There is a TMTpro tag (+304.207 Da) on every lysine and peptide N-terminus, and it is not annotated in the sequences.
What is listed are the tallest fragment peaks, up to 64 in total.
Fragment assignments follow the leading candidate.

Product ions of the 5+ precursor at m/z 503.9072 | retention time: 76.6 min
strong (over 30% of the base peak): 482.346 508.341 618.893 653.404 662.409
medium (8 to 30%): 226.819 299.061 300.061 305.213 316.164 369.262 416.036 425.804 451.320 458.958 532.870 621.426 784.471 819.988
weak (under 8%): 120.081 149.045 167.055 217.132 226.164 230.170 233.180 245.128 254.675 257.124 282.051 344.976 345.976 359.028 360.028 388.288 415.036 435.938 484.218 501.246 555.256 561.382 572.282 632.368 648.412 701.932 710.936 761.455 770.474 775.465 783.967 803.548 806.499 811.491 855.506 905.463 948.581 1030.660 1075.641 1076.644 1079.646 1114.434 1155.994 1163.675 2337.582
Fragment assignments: 451.320 [y1 +K] | 226.164 [y1^2] | 508.341 [y2 +G] | 254.675 [y2^2] | 621.426 [y3 +L] | 806.499 [y5 +NA] | 948.581 [y7 +AA] | 369.262 [b1^2 +K] | 425.804 [b2^2 +L] | 482.346 [b3^2 +L] | 532.870 [b4^2 +T] | 561.382 [b5^2 +G] | 618.893 [b6^2 +D] | 662.409 [b7^2 +S] | 710.936 [b8^2 +P] | 784.471 [b9^2 +F] | 819.988 [b10^2 +A] | 855.506 [b11^2 +A] | 653.404 [b7-H2O^2] | 701.932 [b8-H2O^2] | 775.465 [b9-H2O^2] | 217.132 [internal PF-CO] | 245.128 [internal PF] | 257.124 [internal AAN] | 316.164 [internal PFA] | 501.246 [internal PFAAN] | 572.282 [internal PFAANA] | 120.081 [imm F] | 305.213 [intact tag]
Call: KLLTGDSPFAANALGK
Confidence: near certain, 99%
Other contenders: none close
PTMs: only the fixed ones
Error: +0.2 ppm

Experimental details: Digestion was done with trypsin. The data come from Orbitrap Fusion Lumos.